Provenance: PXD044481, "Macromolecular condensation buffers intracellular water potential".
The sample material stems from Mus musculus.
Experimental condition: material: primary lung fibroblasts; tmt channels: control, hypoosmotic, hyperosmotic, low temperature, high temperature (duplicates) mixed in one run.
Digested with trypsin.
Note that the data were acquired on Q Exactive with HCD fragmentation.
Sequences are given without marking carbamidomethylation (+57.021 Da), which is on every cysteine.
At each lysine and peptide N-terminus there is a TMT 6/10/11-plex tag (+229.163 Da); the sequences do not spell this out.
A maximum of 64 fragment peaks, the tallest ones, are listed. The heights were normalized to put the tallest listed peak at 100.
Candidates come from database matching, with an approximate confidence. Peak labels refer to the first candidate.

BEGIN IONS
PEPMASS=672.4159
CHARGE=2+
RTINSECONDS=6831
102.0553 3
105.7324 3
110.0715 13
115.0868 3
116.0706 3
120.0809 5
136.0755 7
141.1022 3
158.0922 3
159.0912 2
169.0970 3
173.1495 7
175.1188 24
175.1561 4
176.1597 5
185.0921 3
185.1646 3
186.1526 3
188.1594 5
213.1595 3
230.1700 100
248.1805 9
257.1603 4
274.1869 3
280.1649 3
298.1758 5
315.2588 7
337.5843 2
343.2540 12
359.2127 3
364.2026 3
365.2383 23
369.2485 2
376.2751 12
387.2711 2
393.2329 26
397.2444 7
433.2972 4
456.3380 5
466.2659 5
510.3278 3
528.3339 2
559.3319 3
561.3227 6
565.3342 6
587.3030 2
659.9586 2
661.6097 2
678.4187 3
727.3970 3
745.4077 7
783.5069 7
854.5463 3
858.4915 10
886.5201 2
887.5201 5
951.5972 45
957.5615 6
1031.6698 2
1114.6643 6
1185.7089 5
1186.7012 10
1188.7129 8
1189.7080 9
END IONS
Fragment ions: 175.1188 = y1; 274.1869 = y2; 387.2711 = y3; 783.5069 = y7; 854.5463 = y8; 951.5972 = y9; 393.2329 = b1; 561.3227 = b3; 745.4077 = b5; 858.4915 = b6; 957.5615 = b7; 158.0922 = y1-NH3; 257.1603 = y2-NH3; 727.3970 = b5-H2O; 365.2383 = a1; 280.1649 = internal PSL-H2O; 298.1758 = internal PSL; 397.2444 = internal PSLV; 466.2659 = internal PAPSL; 510.3278 = internal PSLVI; 565.3342 = internal PAPSLV; 136.0755 = imm Y; 230.1700 = whole tag
Suggested sequence: YPAPSLVIVR (0.99)
Elemental formula: C61[13C]4H107N14[15N]O15; Calculated mass: 1342.8176 Da; Share of listed intensity explained: 62%; Source protein: Transmembrane protein 59 (Tmem59, Q9QY73); Organism: Mus musculus; Precursor neutral mass: 1342.817 Da